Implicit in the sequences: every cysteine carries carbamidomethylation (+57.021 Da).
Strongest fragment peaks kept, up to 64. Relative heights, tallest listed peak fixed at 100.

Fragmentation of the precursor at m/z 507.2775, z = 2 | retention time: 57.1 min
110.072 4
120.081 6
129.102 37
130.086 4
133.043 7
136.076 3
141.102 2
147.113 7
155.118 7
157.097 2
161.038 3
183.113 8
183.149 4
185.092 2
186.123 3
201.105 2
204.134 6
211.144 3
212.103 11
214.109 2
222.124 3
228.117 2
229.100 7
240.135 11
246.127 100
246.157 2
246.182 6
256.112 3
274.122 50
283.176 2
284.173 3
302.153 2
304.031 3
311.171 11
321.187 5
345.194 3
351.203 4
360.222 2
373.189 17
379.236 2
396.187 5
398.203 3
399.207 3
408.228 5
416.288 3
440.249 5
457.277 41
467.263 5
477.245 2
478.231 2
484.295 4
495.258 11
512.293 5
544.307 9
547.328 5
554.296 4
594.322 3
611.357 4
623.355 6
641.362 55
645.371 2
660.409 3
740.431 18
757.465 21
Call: CLVPSPNVK
Probability correct: 0.99
Calculated monoisotopic mass: 1012.5376 Da | Bonds covered: 7 of 8 | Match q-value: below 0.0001 | Source protein: 2,3-bisphosphoglycerate-independent phosphoglycerate mutase (pgm, A0AAI8ML36) | Position in protein: 340-348 | Species: Helicobacter cinaedi | Measured neutral mass: 1012.540 Da | Stretches of unproven order: C1-L2
Peak assignments:
147.11 y1
246.18 y2
360.22 y3
457.28 y4
544.31 y5
641.36 y6
321.19 y6^2+
740.43 y7
274.12 b2
373.19 b3
129.10 y1-H2O
130.09 y1-NH3
440.25 y4-NH3
623.36 y6-H2O
256.11 b2-H2O
133.04 a1
246.13 a2
345.19 a3
157.10 internal-PS-CO
185.09 internal-PS
212.10 internal-PN
311.17 internal-PNV
396.19 internal-PSPN
398.20 internal-SPNV
495.26 internal-PSPNV
Probable co-eluting peptide: EKPLMGLVK (2+, m/z 507.81): y4 416.29, y5 547.33, y6 660.41, y7 757.47

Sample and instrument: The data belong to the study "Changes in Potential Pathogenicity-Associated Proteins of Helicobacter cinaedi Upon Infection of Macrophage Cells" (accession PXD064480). Sample from Helicobacter cinaedi CCUG 18818 = ATCC BAA-847. Proteome of Helicobacter cinaedi strain BAA-847 was profiled under standard culture conditions and after 24 h infection of M1-type macrophages derived from donor blood, to find proteins linked to pathogenicity and foam cell formation. The sample: strain: ATCC BAA-847. Protease for the digest: trypsin. MS used: Q Exactive HF.